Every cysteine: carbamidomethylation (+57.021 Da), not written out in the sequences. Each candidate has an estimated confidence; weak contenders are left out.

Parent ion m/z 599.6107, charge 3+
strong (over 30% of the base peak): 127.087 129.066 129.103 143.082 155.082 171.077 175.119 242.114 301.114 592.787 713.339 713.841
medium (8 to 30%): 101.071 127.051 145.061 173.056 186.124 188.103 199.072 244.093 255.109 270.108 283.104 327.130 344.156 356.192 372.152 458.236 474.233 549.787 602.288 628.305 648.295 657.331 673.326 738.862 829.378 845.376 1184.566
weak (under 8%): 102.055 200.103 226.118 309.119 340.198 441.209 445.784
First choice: GDAGAP[+15.9949]GAPGGKGDAGAP[+15.9949]GER
Probability: 65%
Other contenders: GDAGAP[+15.9949]GAP[+15.9949]GGKGDAGAPGER, 10%
Peak identities, assuming the first: 101.071 = int(AG-CO), 102.055 = imm E, 127.087 = int(PG-CO), 129.066 = int(AG), 143.082 = int(P[+15.9949]G-CO), 145.061 = a2, 155.082 = int(PG), 171.077 = int(P[+15.9949]G), 173.056 = b2, 175.119 = y1, 186.124 = int(GK), 200.103 = int(AGA), 226.118 = int(GAP), 242.114 = int(GAP[+15.9949]), 244.093 = b3, 283.104 = b4-H2O, 301.114 = b4, 340.198 = int(PGGK), 344.156 = y3-NH3, 372.152 = b5, 474.233 = y4, 592.787 = y13^2, 602.288 = y6, 628.305 = y14^2, 673.326 = y7, 713.339 = y16^2, 713.841 = y16^2 isotope, 845.376 = y9, 1184.566 = y13

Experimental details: The sample was obtained from Homo sapiens. Sample conditions: material: anterior tibialis tendon; extract: fascicle (laser capture). The enzyme used for digestion was trypsin. Instrument of acquisition: Q Exactive.